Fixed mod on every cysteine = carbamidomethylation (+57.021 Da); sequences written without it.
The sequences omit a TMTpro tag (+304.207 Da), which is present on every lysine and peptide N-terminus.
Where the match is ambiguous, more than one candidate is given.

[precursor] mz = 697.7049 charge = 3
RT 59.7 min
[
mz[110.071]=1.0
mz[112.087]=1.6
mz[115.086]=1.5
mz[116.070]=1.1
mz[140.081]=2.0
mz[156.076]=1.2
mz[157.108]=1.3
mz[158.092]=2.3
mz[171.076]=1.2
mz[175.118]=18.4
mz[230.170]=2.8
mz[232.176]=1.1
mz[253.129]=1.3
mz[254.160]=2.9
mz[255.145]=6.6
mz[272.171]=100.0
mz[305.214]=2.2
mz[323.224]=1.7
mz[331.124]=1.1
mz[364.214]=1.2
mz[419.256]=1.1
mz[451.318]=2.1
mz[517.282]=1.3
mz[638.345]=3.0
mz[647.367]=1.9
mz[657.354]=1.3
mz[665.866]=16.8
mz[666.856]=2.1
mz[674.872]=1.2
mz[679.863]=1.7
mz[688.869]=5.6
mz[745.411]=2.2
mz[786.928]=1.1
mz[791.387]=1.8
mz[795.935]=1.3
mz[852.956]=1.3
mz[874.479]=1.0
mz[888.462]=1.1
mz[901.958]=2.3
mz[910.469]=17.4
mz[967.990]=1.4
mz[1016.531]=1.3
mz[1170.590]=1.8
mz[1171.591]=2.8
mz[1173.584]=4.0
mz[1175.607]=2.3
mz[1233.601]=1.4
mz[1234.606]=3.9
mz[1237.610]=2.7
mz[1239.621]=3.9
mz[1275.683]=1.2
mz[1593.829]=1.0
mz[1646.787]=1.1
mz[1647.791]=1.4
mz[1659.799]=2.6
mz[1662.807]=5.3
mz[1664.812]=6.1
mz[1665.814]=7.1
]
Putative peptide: NIDRTELQ[+0.9840]TITNDPR (very high, 98%)
Calculated mass: 2090.0929 Da
Precursor error: +0.0 ppm
Bond coverage: 10 of 14
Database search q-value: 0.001
Protein match: Collagen alpha-3(VI) chain (COL6A3, P12111)
Neutral mass: 2090.093 Da
Peak assignments:
ion	m/z
y1	175.118
y2	272.171
b1	419.256
b3	647.367
b6 2+	517.282
b8	1275.683
b8 2+	638.345
b9 2+	688.869
b10 2+	745.411
b11 2+	795.935
b12 2+	852.956
b13 2+	910.469
y1-H2O	157.108
y1-NH3	158.092
y2-H2O	254.160
y2-NH3	255.145
b6-NH3	1016.531
b9-H2O 2+	679.863
b11-H2O 2+	786.928
b13-NH3 2+	901.958
int TND	331.124
Imm-R-NH3	112.087
tag ion	305.214

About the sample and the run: Material from Homo sapiens was analysed. Proteins were proteolysed with trypsin. Run on Orbitrap Exploris 480, fragmented with HCD.